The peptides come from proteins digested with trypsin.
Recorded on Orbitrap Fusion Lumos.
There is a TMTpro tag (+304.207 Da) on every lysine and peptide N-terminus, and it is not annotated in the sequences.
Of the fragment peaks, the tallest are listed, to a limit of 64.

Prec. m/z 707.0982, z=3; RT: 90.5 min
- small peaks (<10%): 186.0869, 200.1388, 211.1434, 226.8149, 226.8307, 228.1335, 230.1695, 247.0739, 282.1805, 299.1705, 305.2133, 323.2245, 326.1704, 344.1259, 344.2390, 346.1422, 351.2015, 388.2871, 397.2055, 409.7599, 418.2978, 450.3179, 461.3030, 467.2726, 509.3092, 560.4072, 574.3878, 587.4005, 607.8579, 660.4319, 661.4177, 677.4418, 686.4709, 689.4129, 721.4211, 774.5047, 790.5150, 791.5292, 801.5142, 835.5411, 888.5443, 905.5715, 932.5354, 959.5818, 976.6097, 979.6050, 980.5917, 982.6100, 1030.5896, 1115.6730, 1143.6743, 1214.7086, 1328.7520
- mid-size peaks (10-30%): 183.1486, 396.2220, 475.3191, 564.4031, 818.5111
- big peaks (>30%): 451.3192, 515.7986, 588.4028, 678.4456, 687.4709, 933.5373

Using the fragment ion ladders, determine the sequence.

Precursor: m/z 707.0982; charge: 3+; neutral mass: 2118.273 Da.

y series, read from the C-terminus, beginning at water plus a proton (19.018):
y1 451.3192: +432.3014 = K(+304.21)
y2 564.4031: +113.0839 = L/I
y3 678.4456: +114.0425 = N
y4 791.5292: +113.0836 = L/I
y5 905.5715: +114.0423 = N
y6 976.6097: +71.0382 = A
Between the last y ion and the whole peptide (MH+): 1142.67 = an open gap

b ions read from the N-terminal end; the starting point is a proton (1.007):
b1 418.2978: +417.2905 = L/I with the terminal +304.21
b2 475.3191: +57.0213 = G
b3 588.4028: +113.0837 = L/I
b4 687.4709: +99.0681 = V
b5 818.5111: +131.0402 = M
b6 933.5373: +115.0262 = D
b7 1030.5896: +97.0523 = P
b8 1143.6743: +113.0847 = L/I
b9 1214.7086: +71.0343 = A
b10 1328.7520: +114.0434 = N

The peptide matched here is LGIVMDPIANINIK; its mass is calculated as 2118.273 Da. The steps do not tell L from I, so the letters chosen there are not shown by the ladders.

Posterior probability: 99%
Fragment matches: {"int(PI-28)": 183.15, "int(AN)": 186.09, "int(NI-28)": 200.14, "int(PI)": 211.14, "int(NI)": 228.13, "int(MD)": 247.07, "int(PIA)": 282.18, "int(IAN)": 299.17, "intact tag": 305.21, "int(DPI)": 326.17, "int(MDP)": 344.13, "int(VMD)": 346.14, "int(PIAN)": 396.22, "int(DPIA)": 397.21, "b(1)": 418.30, "y(1)": 451.32, "b(2)": 475.32, "int(PIANI)": 509.31, "a(3)": 560.41, "y(2)": 564.40, "b(3)": 588.40, "y(3)-18": 660.43, "y(3)-17": 661.42, "y(3)": 678.45, "b(4)": 687.47, "y(4)-17": 774.50, "a(5)": 790.52, "y(4)": 791.53, "b(5)": 818.51, "y(5)-17": 888.54, "y(5)": 905.57, "b(6)": 933.54, "y(6)-17": 959.58, "y(6)": 976.61, "b(7)": 1030.59, "a(8)": 1115.67, "b(8)": 1143.67, "b(9)": 1214.71, "b(10)": 1328.75}